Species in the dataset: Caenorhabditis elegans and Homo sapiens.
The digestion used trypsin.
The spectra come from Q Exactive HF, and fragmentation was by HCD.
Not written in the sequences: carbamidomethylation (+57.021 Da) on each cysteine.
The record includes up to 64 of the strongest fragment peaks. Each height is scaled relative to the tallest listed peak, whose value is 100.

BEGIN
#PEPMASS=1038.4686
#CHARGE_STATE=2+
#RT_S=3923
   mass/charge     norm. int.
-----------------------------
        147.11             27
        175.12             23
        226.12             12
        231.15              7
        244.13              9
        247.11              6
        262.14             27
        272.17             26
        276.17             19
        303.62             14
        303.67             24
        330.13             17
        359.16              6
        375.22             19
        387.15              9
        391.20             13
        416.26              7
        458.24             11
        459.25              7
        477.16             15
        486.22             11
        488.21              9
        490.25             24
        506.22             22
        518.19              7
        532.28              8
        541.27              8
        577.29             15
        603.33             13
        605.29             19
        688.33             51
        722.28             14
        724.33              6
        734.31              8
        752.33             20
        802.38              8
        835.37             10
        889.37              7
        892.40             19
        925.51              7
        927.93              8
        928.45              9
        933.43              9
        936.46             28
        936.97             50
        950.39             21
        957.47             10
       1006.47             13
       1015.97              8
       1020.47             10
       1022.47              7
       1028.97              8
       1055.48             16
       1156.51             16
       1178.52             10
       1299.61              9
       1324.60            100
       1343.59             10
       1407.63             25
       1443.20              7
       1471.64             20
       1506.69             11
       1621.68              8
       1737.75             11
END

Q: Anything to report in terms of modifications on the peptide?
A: Yes, the peptide bears oxidation on M6.

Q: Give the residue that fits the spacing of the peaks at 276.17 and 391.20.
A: The spacing of 115.03 matches aspartate (D), whose residue mass is 115.03.

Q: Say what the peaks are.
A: 147.11 [y1], 262.14 [y2], 375.22 [y3], 490.25 [y4], 603.33 [y5], 892.40 [y7], 1055.48 [y8], 1156.51 [y9], 1324.60 [y11], 1471.64 [y12], 276.17 [b2], 391.20 [b3], 506.22 [b4], 605.29 [b5], 752.33 [b6], 244.13 [y2-H2O], 1407.63 [y12-CH4SO], 488.21 [b4-H2O], 688.33 [b6-CH4SO], 734.31 [b6-H2O], 957.47 [b9-CH4SO], 577.29 [a5], 724.33 [a6], 330.13 [internal DDV], 359.16 [internal KDD], 477.16 [internal DDVM(ox)], 518.19 [internal CEID], 722.28 [internal PATYCE]

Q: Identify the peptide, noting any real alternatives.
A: FKDDVM(ox)PATYCEIDLDK
Probability correct: 99%

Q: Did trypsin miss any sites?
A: No cut occurred after K2, so the count is 1.